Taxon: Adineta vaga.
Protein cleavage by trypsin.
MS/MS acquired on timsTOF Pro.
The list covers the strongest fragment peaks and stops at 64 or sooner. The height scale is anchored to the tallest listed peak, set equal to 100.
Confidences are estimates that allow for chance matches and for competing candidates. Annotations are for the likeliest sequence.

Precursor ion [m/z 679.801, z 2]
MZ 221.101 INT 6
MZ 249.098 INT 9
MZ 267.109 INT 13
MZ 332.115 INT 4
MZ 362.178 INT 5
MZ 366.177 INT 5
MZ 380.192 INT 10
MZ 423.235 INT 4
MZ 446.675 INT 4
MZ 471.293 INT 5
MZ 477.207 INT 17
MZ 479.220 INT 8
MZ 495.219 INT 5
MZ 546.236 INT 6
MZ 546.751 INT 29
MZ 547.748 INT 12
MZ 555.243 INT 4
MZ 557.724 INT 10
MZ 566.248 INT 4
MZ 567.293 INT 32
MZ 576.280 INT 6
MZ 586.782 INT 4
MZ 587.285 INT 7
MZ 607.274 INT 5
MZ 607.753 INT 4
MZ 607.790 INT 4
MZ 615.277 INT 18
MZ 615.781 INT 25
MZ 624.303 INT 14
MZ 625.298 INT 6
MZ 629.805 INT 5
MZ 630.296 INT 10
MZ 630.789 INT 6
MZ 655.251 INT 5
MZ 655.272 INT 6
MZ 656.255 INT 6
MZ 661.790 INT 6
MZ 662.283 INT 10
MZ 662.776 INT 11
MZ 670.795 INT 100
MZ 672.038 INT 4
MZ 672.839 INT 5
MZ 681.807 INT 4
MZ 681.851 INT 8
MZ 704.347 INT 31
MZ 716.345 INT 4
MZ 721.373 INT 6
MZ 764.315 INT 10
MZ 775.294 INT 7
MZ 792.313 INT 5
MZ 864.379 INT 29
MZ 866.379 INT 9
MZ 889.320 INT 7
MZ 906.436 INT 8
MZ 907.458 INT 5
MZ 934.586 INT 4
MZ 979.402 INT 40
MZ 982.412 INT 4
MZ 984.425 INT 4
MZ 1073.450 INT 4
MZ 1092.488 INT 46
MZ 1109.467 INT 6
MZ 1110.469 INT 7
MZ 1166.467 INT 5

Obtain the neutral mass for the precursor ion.
With 1.00728 as the proton mass, (m/z − 1.00728) × 2 = 1357.587 Da.

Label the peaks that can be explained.
423.235 y3 +FTR; 567.293 y5 +GS; 704.347 y6 +H; 864.379 y7 +C[Carbamidomethyl]; 979.402 y8 +D; 1092.488 y9 +L; 546.751 y9^2; 615.277 y10^2 +H; 267.109 b2 +EH; 380.192 b3 +L; 495.219 b4 +D; 655.251 b5 +C[Carbamidomethyl]; 792.313 b6 +H; 249.098 b2-H2O; 362.178 b3-H2O; 477.207 b4-H2O; 1166.467 b10-H2O; 764.315 a6; 670.795 p-H2O^2; 366.177 HLD internal; 615.781 y10^2 isotope

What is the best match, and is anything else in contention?
EHLDC[Carbamidomethyl]HGSFTR
Confidence in the match: almost certain

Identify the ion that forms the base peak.
The identity of the m/z 670.795 peak is p-H2O^2: the whole peptide after loss of water.